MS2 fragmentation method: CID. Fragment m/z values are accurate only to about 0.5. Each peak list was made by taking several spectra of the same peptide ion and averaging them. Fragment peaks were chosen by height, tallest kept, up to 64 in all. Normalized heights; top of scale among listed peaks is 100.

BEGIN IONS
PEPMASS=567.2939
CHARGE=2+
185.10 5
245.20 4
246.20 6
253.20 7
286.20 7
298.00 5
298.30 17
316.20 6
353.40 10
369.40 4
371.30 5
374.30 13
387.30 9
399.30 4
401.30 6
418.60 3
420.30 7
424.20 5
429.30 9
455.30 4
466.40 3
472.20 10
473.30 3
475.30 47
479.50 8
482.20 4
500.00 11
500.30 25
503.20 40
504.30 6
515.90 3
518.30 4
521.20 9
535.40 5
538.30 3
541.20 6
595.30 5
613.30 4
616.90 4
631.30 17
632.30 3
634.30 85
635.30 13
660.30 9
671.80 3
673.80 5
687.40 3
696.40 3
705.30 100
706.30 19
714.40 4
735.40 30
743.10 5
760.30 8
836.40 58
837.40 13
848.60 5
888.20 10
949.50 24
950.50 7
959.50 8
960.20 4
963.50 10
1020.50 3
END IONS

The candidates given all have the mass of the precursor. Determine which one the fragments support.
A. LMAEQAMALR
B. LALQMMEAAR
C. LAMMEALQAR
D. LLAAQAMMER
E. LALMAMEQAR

Candidate E.

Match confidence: near certain
Marked peaks: 246.20: y2 | 374.30: y3 | 503.20: y4 | 634.30: y5 | 705.30: y6 | 353.40: y6++ | 836.40: y7 | 949.50: y8 | 475.30: y8++ | 1020.50: y9 | 185.10: b2 | 298.30: b3 | 429.30: b4 | 500.30: b5 | 631.30: b6 | 760.30: b7 | 959.50: b9 | 687.40: y6-H2O | 482.20: b5-H2O | 613.30: b6-H2O | 401.30: a4 | 504.30: y4 iso1 | 632.30: b6 iso1 | 635.30: y5 iso1 | 706.30: y6 iso1 | 837.40: y7 iso1 | 950.50: y8 iso1